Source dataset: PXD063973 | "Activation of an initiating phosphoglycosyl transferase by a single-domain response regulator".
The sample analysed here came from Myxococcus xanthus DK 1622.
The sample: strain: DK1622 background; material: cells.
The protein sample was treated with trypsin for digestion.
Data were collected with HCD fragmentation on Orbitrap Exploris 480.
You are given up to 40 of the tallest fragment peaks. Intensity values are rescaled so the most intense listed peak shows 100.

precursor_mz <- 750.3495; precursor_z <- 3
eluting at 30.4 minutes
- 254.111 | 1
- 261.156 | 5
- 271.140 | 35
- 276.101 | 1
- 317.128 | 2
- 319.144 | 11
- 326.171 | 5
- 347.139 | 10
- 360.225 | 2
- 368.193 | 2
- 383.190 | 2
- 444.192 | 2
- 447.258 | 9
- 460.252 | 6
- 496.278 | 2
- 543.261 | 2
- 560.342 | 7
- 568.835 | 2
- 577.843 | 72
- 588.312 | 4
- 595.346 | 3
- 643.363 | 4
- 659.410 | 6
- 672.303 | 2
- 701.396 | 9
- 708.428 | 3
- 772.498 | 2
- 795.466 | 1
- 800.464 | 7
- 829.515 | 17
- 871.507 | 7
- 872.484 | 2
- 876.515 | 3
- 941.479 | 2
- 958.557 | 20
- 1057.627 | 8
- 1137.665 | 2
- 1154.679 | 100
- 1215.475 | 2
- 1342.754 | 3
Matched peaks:
mz,ion
460.252,y4
588.312,y5 +Q
701.396,y6 +L
800.464,y7 +V
871.507,y8 +A
317.128,b3 +GVC(cam)
1215.475,b12
Ranking:
1. GVC(cam)ASSGGFYDNYAVLQGIDR [high]
PTMs: carbamidomethylation on C3 | Mass error: +2.1 ppm | Explained intensity: 10% | Bonds covered: 7 of 20 | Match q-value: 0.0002 | From protein: NADH-quinone oxidoreductase subunit B (nuoB, Q1D8S3) | Protein positions: 110-130 | Observed mass: 2248.027 Da | Specificity: one end was not made by the enzyme